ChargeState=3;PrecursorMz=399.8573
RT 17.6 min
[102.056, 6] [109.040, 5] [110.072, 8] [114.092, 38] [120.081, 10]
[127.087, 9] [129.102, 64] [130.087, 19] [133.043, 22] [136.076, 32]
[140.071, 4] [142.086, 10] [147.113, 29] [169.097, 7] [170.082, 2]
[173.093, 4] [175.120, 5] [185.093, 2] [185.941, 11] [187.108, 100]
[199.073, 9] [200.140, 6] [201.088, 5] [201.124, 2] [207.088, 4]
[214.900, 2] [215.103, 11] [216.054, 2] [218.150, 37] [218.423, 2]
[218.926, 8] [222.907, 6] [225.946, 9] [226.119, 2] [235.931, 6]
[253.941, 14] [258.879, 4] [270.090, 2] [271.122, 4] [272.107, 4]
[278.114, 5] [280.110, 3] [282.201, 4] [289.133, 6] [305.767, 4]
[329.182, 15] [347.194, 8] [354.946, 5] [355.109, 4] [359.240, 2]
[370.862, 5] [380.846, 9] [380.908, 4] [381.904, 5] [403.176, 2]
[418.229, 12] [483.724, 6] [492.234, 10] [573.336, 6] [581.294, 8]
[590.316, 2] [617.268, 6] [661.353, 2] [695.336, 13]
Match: DVC[Carbamidomethyl]KNYAEAK (0.99)
Formula: C50H80N14O18S
Calculated mass: 1196.5496 Da
Cleavages seen: 7 of 9
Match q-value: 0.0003
Source protein: Albumin (ALB, P02768)
Position in protein: 338-347
Organism: Homo sapiens
Matched peaks:
m/z 102.056: E immonium
m/z 129.102: y(1)-18
m/z 130.087: y(1)-17
m/z 133.043: C(cam) immonium
m/z 136.076: Y immonium
m/z 147.113: y(1)
m/z 173.093: int AE-28
m/z 187.108: a(2)
m/z 200.140: y(2)-18
m/z 201.088: int AE
m/z 201.124: y(2)-17
m/z 215.103: b(2)
m/z 218.150: y(2)
m/z 278.114: int NY
m/z 289.133: int C[Carbamidomethyl]K
m/z 329.182: y(3)-18
m/z 347.194: y(3)
m/z 403.176: int C[Carbamidomethyl]KN
m/z 418.229: y(4)
m/z 483.724: y(8)-17(2+)
m/z 492.234: y(8)(2+)
m/z 581.294: y(5)
m/z 617.268: b(5)
m/z 695.336: y(6)

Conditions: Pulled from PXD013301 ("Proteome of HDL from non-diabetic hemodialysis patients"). This one is from Homo sapiens. Experimental condition: material: HDL from plasma; clinical group: hemodialysis, non-diabetic. For digestion, trypsin was used. Recorded on Q Exactive.